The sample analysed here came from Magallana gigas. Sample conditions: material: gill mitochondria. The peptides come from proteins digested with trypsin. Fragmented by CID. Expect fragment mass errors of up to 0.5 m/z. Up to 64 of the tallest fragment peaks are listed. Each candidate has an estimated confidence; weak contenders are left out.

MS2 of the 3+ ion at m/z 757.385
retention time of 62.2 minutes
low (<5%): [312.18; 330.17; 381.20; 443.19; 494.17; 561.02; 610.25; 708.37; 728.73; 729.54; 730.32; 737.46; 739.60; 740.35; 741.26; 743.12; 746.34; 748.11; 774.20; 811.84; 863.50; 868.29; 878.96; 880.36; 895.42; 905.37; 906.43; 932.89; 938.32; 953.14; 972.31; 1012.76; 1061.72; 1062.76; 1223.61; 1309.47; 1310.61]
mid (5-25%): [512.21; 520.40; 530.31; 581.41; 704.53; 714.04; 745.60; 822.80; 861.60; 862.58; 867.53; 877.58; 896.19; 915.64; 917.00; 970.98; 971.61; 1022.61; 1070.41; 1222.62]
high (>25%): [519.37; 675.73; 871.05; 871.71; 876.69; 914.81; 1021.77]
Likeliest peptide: MPTLSPPPQSLMKPMDFPQK
Posterior probability: 0.99
Monoisotopic mass: 2269.1309 Da | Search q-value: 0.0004 | Precursor neutral mass: 2269.133 Da | Order not fixed by the main ion series: P8-K13, P14-D16, F17-Q19
Peak assignments: 519.37 y4; 862.58 y7; 774.20 y13++; 822.80 y14++; 871.05 y15++; 914.81 y16++; 970.98 y17++; 1021.77 y18++; 1070.41 y19++; 714.04 y19+++; 330.17 b3; 443.19 b4; 530.31 b5; 876.69 b16++; 1062.76 b19++; 312.18 b3-H2O; 520.40 y4 isotope; 863.50 y7 isotope